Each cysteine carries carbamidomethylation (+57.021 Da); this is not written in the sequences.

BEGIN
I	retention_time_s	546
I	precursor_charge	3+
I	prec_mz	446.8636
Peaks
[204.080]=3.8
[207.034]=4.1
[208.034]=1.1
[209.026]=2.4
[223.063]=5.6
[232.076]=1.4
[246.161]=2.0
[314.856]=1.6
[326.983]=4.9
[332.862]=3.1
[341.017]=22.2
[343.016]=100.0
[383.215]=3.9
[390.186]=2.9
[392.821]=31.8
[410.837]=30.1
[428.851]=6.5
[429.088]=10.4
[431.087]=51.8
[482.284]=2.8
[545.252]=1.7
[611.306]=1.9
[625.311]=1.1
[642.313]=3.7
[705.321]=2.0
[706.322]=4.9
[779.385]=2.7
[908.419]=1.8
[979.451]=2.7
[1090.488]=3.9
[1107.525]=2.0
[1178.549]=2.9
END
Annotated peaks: 246.16 [y2+], 383.22 [y3+], 482.28 [y4+], 642.31 [y5+], 779.39 [y6+], 390.19 [y6++], 908.42 [y7+], 979.45 [y8+], 1107.53 [y9+], 1178.55 [y10+], 232.08 [b2+], 1090.49 [y9-NH3+], 545.25 [y9-H2O++], 204.08 [a2+]
Peptide matches: {"CAQAEHCVHAR": "very likely"}
Modified residues: only the fixed ones
Formula: C52H83N21O17S2
Error: -2.1 ppm
Matched intensity: 12%
Bond coverage: 9 of 10
From protein: Cytochrome b-c1 complex subunit 6 (UCRH, C1BHM7)
Location: 36-46
Species: Oncorhynchus mykiss
Order not fixed by the main ion series: A10-R11

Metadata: The sample was taken from Oncorhynchus mykiss. Experimental condition: material: posterior intestinal mucosa; treatment: Yersinia ruckeri biotype 1 (CSF007-82) bath exposure; time: 3 days post exposure; extract: FASP tryptic digest. Enzyme used for proteolysis: trypsin. Source instrument: TripleTOF 5600.